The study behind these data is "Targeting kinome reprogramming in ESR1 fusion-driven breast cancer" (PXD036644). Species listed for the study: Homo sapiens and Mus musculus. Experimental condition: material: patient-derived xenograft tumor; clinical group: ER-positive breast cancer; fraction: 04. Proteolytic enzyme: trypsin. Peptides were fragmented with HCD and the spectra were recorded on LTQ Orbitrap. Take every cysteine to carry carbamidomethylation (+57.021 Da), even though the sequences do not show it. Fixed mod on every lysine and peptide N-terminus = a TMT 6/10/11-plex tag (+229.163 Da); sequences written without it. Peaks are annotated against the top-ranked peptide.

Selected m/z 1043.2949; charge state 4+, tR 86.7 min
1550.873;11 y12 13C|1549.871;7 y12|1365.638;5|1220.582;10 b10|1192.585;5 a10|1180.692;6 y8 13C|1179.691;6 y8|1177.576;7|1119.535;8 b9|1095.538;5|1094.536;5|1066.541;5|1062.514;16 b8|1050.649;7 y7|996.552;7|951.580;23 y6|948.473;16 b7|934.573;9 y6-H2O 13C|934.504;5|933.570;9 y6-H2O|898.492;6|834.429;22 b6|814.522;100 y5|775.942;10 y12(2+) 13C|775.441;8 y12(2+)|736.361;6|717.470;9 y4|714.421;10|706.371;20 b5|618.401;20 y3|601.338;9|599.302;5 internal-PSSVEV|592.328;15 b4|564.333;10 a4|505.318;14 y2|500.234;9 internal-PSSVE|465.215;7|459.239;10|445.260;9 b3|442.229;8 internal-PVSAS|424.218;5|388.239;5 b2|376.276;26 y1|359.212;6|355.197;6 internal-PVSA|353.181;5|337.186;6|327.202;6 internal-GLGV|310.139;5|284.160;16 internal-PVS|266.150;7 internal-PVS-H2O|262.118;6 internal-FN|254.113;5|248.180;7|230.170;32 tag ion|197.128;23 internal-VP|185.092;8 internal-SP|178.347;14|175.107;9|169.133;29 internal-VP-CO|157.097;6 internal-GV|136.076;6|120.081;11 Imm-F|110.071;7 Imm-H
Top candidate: GTGFNQNNGTGSENFGLGVVPVSASPSSVEVHPVLEK - 99%
Mods: only the fixed ones; Molecular formula: C177[13C]8H291N47[15N]2O60; Error: +1.7 ppm; Matched intensity: 79%; Bonds covered: 18 of 36; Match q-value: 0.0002; Protein: YTH domain-containing family protein 3 (Ythdf3, Q8BYK6); Protein positions: 361-397